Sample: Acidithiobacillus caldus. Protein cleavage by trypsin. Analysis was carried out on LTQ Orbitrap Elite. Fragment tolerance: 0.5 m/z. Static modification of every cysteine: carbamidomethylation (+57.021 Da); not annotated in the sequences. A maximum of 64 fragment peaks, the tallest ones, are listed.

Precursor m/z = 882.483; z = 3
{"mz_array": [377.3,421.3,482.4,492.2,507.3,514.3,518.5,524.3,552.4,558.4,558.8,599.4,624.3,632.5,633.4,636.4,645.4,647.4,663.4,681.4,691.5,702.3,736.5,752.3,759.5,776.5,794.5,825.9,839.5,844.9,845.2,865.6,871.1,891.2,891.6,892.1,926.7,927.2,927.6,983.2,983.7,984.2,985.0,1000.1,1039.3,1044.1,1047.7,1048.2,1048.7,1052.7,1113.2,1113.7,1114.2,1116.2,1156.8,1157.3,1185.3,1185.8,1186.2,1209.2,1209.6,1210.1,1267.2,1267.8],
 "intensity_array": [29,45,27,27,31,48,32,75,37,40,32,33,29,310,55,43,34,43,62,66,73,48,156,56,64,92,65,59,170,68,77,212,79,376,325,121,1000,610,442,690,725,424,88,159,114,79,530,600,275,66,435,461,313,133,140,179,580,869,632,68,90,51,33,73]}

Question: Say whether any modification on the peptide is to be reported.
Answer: No, there is none to report.

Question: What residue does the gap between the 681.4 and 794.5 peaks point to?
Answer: That is a gap of 113.1, so it matches leucine or isoleucine (L/I) (residue mass 113.1).

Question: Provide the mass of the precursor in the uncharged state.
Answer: The expression (m/z − 1.00728) × 3 evaluates to 2644.427 Da.

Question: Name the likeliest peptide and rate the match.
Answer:
#1 LYGSMELAPLVGLADRIVDLVSTGR (prob. 99%)

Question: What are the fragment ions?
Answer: 926.7 = y(18)^2 | 983.2 = y(19)^2 | 1185.3 = y(23)^2 | 1047.7 = y(20)^2 | 1113.2 = y(21)^2 | 891.2 = y(17)^2 | 632.5 = y(6) | 865.6 = b(8) | 736.5 = y(14)^2 | 1156.8 = y(22)^2 | 776.5 = b(7)-H2O | 681.4 = b(6) | 794.5 = b(7) | 663.4 = b(6)-H2O | 633.4 = y(6) iso1 | 421.3 = b(4) | 558.4 = y(10)^2 | 552.4 = b(5)

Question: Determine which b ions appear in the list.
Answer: b4, b5, b6, b7 and b8.

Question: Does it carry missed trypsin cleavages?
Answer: Number missed: 1, directly after R16.

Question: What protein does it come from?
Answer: ATP phosphoribosyltransferase (hisG, A0A1E7YMH4), residues 144 to 168.